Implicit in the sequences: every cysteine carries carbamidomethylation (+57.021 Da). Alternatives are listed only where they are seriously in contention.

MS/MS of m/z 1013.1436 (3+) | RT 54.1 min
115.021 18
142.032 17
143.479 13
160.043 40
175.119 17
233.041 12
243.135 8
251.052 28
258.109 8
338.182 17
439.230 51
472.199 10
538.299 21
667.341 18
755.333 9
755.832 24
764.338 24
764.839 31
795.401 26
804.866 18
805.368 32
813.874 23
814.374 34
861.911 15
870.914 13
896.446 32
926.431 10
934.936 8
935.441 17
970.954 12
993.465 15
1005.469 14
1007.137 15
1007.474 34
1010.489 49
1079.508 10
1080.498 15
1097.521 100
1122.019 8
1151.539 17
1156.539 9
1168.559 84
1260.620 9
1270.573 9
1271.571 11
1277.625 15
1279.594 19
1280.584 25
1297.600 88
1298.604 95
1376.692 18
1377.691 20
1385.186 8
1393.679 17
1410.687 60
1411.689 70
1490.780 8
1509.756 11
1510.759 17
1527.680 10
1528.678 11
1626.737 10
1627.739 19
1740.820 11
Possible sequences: no confident match
Measured neutral mass: 3036.409 Da

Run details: Digestion enzyme: trypsin. Mass spectrometer used: Orbitrap Ascend.